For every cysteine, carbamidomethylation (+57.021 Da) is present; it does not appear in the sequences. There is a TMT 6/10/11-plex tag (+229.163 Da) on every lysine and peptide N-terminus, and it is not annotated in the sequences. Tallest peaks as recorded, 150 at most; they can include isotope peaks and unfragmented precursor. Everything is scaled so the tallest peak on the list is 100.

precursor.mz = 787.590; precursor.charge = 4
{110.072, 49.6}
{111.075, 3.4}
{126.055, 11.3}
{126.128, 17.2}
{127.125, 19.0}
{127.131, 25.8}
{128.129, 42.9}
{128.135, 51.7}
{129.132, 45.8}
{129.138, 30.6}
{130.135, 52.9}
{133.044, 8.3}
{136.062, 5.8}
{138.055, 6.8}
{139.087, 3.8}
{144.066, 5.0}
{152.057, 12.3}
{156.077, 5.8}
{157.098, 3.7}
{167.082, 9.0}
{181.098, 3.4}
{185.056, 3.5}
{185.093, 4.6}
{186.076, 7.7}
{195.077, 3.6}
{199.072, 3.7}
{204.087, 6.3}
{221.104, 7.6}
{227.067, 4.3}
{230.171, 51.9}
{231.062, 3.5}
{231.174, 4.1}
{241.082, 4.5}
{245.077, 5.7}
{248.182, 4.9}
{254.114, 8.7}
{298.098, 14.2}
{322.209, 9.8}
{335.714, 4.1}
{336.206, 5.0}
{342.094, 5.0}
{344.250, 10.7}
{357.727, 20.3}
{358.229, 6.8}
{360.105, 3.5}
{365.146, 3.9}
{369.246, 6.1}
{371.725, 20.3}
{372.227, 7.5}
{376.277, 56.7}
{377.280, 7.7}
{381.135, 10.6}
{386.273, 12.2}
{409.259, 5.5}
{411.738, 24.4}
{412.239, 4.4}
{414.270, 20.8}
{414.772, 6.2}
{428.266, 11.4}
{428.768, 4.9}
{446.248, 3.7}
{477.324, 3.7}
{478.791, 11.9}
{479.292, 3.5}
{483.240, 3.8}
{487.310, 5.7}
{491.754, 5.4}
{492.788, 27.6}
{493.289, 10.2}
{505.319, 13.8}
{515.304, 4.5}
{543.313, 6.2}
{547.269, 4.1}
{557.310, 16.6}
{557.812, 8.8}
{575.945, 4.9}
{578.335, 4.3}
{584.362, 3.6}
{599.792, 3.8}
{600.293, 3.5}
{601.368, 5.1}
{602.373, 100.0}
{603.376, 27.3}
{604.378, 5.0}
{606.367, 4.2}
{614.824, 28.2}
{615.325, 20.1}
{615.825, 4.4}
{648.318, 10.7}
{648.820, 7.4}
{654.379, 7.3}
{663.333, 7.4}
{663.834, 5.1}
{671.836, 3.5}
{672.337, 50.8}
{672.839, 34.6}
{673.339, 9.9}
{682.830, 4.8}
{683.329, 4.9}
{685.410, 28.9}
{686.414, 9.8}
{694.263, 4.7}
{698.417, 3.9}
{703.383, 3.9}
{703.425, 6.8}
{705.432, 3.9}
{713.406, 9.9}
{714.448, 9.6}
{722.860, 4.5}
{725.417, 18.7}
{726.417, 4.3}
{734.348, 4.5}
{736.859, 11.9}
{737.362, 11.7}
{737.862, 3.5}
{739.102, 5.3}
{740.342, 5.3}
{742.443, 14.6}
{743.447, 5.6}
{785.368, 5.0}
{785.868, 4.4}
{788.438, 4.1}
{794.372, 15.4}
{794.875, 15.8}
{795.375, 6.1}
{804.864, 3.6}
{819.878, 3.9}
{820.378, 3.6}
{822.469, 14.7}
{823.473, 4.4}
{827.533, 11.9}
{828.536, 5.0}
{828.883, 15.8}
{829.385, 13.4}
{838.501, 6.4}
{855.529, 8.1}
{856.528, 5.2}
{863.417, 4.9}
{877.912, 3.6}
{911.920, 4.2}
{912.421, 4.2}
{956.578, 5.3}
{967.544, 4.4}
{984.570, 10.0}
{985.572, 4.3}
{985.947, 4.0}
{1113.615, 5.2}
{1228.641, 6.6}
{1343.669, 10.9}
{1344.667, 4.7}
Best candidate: RPSTAIEEDDEDS[Phospho]PSECHT[Phospho]PEK
How sure: 0.99
Next best: none found
Modifications: phosphorylation on S13 and phosphorylation on T19
Formula: C117[13C]8H199N31[15N]2O55P2S
Cleavages seen: 13 of 21
Source protein: Apoptosis-resistant E3 ubiquitin protein ligase 1 (Arel1, Q8CHG5)
Position in protein: 325-346
Protein's organism: Mus musculus
Precursor neutral mass: 3146.331 Da
Stretches of unproven order: P2-T4, S13-T19
Assigned peaks:
376.277 → y1
505.319 → y2
602.373 → y3
386.273 → b1
336.206 → b4++
742.443 → b5
371.725 → b5++
855.529 → b6
428.266 → b6++
984.570 → b7
492.788 → b7++
1113.615 → b8
557.310 → b8++
1228.641 → b9
614.824 → b9++
1343.669 → b10
672.337 → b10++
736.859 → b11++
794.372 → b12++
487.310 → y2-H2O
584.362 → y3-H2O
685.410 → y4-H3PO4
822.469 → y5-H3PO4
411.738 → y5-H3PO4++
491.754 → y6-H3PO4++
599.792 → y8-H3PO4++
648.318 → y9-H3PO4++
654.379 → b4-NH3
725.417 → b5-NH3
838.501 → b6-NH3
967.544 → b7-NH3
663.333 → b10-H2O++
785.368 → b12-H2O++
828.883 → b13-H3PO4++
714.448 → a5
827.533 → a6
956.578 → a7
157.098 → int PS-CO
167.082 → int PS-H2O
185.093 → int PS
227.067 → int ED-H2O
231.062 → int DD
245.077 → int ED
298.098 → int CH
342.094 → int EDD-H2O
360.105 → int EDD
110.072 → imm. H
133.044 → imm. C(cam)
230.171 → tag ion
126.128 → reporter
127.125 → reporter
127.131 → reporter
128.129 → reporter
128.135 → reporter
129.132 → reporter
129.138 → reporter
130.135 → reporter
111.075 → imm. H 13C
231.174 → tag ion 13C
372.227 → b5++ 13C
377.280 → y1 13C
412.239 → y5-H3PO4++ 13C
428.768 → b6++ 13C
493.289 → b7++ 13C
557.812 → b8++ 13C
600.293 → y8-H3PO4++ 13C
603.376 → y3 13C
604.378 → y3 13C2
615.325 → b9++ 13C
615.825 → b9++ 13C2
648.820 → y9-H3PO4++ 13C
663.834 → b10-H2O++ 13C
672.839 → b10++ 13C
673.339 → b10++ 13C2
686.414 → y4-H3PO4 13C
726.417 → b5-NH3 13C
737.362 → b11++ 13C
737.862 → b11++ 13C2
743.447 → b5 13C
785.868 → b12-H2O++ 13C
794.875 → b12++ 13C
795.375 → b12++ 13C2
823.473 → y5-H3PO4 13C
828.536 → a6 13C
829.385 → b13-H3PO4++ 13C
856.528 → b6 13C
985.572 → b7 13C
1344.667 → b10 13C

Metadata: Taxonomy: Mus musculus. Sample conditions: strain: C57BL/6J; material: pancreatic islets.